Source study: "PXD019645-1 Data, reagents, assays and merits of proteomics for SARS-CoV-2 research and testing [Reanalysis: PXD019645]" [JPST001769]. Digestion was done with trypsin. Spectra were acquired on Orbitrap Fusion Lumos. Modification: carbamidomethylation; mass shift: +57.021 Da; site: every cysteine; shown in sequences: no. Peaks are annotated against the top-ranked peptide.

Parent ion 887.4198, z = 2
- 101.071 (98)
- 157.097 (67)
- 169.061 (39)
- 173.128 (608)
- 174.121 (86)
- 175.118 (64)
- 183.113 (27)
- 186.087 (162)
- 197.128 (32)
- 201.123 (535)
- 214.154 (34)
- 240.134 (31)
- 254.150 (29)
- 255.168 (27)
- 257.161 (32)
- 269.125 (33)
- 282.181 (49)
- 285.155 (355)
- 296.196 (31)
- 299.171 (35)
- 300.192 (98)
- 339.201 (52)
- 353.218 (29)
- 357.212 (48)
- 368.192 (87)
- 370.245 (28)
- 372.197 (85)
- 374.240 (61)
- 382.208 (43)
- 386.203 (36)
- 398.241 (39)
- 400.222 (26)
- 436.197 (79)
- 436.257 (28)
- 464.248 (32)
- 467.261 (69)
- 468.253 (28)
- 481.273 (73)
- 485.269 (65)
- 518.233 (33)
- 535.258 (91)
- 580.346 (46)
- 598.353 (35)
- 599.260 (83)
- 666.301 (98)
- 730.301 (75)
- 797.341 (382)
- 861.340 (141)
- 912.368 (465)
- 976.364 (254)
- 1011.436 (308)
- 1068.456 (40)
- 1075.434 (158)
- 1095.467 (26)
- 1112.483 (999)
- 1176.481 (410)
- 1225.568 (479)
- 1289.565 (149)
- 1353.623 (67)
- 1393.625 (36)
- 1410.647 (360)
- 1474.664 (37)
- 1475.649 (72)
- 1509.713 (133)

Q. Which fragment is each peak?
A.
175.118	y1+ +R
436.197	y4+ +GGM(ox)
599.260	y5+ +Y
730.301	y6+ +M
861.340	y7+ +M
976.364	y8+ +D
1075.434	y9+ +V
1176.481	y10+ +T
1289.565	y11+ +I
201.123	b2+ +TV
300.192	b3+ +V
357.212	b4+ +G
485.269	b5+ +Q
598.353	b6+ +I
372.197	y4-CH4SO+
535.258	y5-CH4SO+
666.301	y6-CH4SO+
797.341	y7-CH4SO+
912.368	y8-CH4SO+
1011.436	y9-CH4SO+
1112.483	y10-CH4SO+
1225.568	y11-CH4SO+
1353.623	y12-CH4SO+
1410.647	y13-CH4SO+
1509.713	y14-CH4SO+
183.113	b2-H2O+
282.181	b3-H2O+
339.201	b4-H2O+
467.261	b5-H2O+
580.346	b6-H2O+
173.128	a2+
285.155	internal-VGQ
299.171	internal-GQI
398.241	internal-VGQI
101.071	imm Q

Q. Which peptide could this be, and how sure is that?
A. TVVGQITVDMMYGGM(ox)R (secure)

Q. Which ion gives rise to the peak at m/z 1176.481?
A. Ion y10+ is the peak at m/z 1176.481: the last 10 residues (TVDMMYGGMR), charge 1+.

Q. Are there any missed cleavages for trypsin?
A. None were missed.